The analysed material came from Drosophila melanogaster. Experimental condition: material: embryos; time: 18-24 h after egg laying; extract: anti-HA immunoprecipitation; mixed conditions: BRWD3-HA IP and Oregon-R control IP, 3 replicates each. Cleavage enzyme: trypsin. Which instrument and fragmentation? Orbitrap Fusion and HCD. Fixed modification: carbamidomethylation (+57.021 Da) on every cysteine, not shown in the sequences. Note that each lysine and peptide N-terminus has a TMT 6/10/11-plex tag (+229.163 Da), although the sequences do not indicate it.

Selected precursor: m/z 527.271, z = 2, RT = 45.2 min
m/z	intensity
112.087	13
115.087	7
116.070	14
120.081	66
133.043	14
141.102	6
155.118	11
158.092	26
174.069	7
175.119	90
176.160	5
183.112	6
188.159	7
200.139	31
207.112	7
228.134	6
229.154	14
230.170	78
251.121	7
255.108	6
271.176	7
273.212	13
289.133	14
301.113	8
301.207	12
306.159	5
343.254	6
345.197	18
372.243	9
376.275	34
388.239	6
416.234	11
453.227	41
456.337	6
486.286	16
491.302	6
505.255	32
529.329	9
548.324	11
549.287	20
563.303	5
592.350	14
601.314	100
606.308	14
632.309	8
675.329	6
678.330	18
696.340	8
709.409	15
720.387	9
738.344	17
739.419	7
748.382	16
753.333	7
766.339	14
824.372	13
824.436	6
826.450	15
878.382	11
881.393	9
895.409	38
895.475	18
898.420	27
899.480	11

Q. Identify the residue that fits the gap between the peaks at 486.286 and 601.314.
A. Spacing 115.028 -> aspartate (D), residue mass 115.027.

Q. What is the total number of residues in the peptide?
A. It contains 7 residues.

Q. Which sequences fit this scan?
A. AANDFMR, probability 0.99

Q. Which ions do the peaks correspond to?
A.
Imm-R-NH3	112.087
Imm-F	120.081
y1-NH3	158.092
y1	175.119
intact tag	230.170
a1	273.212
y2-NH3	289.133
int. AND	301.113
b1	301.207
y2	306.159
b2	372.243
y3	453.227
b3	486.286
b4	601.314
a5	720.387
b5	748.382
y6	753.333

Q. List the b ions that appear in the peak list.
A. b1, b2, b3, b4 and b5.